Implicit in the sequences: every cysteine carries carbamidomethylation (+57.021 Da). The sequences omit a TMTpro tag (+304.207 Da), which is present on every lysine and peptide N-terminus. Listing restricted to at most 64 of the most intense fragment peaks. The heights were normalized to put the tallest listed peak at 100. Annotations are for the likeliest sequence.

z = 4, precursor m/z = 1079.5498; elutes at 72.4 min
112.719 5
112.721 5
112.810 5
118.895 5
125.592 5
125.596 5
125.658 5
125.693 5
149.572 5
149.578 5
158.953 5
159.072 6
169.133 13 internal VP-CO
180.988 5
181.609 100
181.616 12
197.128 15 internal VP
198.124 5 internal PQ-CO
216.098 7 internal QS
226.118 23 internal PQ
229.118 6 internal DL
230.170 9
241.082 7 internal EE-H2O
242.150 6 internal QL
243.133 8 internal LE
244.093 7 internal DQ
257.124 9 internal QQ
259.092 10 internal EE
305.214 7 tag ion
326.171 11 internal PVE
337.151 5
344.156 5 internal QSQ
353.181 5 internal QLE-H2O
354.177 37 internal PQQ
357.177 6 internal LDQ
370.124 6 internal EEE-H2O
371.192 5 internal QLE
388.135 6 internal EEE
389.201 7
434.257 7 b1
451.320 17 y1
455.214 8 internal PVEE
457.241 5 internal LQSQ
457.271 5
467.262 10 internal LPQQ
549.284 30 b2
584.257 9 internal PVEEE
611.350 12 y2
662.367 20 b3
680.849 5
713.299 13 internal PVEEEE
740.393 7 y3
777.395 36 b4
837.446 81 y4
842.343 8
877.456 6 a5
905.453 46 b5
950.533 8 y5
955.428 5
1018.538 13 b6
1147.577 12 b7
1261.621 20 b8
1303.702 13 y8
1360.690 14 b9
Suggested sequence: EDLDQLENVPVEEEEELQSQQLLPQQLPECK
Match probability: 99%
Modifications: only the fixed ones
Elemental formula: C173[13C]14H302N42[15N]4O67S
Calculated monoisotopic mass: 4314.1710 Da
Precursor mass error: -0.2 ppm
Cleavages seen: 15 of 30
Protein match: Histone-lysine N-methyltransferase SETD2 (SETD2, Q9BYW2)
Protein's organism: Homo sapiens
Precursor neutral mass: 4314.170 Da
Stretches of unproven order: P10-L23, P24-Q26

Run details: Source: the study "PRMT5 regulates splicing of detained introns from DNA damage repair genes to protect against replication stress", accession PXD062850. The sample material stems from Homo sapiens. Sample details: material: Merkel cell carcinoma cells. Digested with trypsin. Instrument and fragmentation method: Orbitrap Eclipse, HCD.